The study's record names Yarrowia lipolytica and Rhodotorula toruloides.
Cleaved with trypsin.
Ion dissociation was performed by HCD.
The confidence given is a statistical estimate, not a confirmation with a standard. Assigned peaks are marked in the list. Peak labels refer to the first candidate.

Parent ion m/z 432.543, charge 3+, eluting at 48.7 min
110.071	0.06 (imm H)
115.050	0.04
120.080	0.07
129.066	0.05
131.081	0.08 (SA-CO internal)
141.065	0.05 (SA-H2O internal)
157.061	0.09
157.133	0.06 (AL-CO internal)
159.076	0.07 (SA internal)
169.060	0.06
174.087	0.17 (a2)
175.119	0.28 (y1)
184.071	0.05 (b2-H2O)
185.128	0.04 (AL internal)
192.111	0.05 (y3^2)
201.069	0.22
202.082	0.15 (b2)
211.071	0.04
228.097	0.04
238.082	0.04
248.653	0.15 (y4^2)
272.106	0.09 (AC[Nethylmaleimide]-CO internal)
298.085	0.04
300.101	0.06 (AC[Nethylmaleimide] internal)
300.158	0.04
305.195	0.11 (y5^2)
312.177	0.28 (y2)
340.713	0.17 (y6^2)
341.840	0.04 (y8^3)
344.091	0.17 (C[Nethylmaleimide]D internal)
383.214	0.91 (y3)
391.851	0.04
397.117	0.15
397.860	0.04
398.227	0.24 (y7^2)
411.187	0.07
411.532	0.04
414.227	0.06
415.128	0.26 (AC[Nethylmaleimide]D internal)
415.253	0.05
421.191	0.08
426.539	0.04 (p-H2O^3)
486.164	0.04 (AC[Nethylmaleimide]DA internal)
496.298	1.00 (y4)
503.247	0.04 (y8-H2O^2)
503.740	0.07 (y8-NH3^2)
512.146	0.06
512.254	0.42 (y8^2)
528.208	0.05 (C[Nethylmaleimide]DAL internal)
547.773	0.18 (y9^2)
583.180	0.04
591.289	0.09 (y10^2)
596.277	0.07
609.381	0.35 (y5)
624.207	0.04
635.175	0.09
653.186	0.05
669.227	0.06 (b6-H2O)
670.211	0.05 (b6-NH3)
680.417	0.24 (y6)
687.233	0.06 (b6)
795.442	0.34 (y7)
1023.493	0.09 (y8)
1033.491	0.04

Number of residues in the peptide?
Length: 11 residues.

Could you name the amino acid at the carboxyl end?
R (arginine).

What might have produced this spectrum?
NSAC[Nethylmaleimide]DALLAHR
Estimated probability: 99%
Next best: none in contention